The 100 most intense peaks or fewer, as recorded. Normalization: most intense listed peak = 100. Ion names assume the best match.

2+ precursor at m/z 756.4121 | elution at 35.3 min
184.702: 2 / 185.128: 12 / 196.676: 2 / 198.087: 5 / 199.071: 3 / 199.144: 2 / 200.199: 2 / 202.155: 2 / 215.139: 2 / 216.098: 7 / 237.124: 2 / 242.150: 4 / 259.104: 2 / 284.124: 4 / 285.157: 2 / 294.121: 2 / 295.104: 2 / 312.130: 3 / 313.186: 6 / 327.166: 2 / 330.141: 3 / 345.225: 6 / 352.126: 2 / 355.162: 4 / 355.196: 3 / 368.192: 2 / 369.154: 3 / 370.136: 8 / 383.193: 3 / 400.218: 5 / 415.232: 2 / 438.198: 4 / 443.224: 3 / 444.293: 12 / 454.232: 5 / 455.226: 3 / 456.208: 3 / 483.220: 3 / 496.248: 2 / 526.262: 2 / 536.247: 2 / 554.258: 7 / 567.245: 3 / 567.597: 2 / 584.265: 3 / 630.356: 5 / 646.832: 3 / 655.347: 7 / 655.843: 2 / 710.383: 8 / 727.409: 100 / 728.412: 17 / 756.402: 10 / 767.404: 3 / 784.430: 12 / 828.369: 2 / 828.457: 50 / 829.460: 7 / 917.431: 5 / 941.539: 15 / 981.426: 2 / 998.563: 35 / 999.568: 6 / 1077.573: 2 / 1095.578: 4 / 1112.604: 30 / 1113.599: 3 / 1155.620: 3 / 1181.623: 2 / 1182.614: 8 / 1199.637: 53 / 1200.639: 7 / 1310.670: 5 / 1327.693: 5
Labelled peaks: 345.225: y(3)+ +AVR, 444.293: y(4)+ +V, 630.356: y(6)+ +GE, 727.409: y(7)+ +P, 828.457: y(8)+ +T, 941.539: y(9)+ +L, 998.563: y(10)+ +G, 1112.604: y(11)+ +N, 1199.637: y(12)+ +S, 1327.693: y(13)+ +Q, 185.128: b(2)+ +AL, 313.186: b(3)+ +Q, 400.218: b(4)+ +S, 710.383: y(7)-NH3+, 1095.578: y(11)-NH3+, 1181.623: y(12)-H2O+, 1182.614: y(12)-NH3+, 1310.670: y(13)-NH3+, 655.347: y(13)-H2O++, 383.193: b(4)-NH3+, 496.248: b(5)-H2O+, 554.258: b(6)-NH3+, 767.404: b(8)-H2O+, 198.087: int. QS-H2O, 215.139: int. LT, 216.098: int. QS, 242.150: int. LQ, 259.104: int. SNG, 284.124: int. PGE, 285.157: int. NGL, 312.130: int. QSN-H2O, 330.141: int. QSN, 443.224: int. LQSN, 454.232: int. PGEVA, 655.843: y(13)-H2O++ iso1, 728.412: y(7)+ iso1, 829.460: y(8)+ iso1, 999.568: y(10)+ iso1, 1113.599: y(11)+ iso1, 1200.639: y(12)+ iso1
Proposed sequence: ALQSNGLTPGEVAVR
ID confidence: 99%
Mods: none; Monoisotopic mass: 1510.8104 Da; Precursor error: -0.5 ppm; Matched intensity: 81%; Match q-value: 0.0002; From protein: beta-N-acetylhexosaminidase (nagA, Q8KAN2); Position in protein: 297-311; Order taken from the database: A1-L2, G10-E11, A13-R15

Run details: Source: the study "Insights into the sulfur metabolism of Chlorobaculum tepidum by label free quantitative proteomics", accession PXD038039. Material from Chlorobaculum tepidum TLS was analysed. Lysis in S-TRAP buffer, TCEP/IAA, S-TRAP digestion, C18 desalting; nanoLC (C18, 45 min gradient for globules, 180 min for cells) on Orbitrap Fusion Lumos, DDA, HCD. Recorded for this sample: material: extracellular sulfur globules; time: 20 hours post incubation. Enzymatic digestion was performed using trypsin. Fragmentation method: HCD.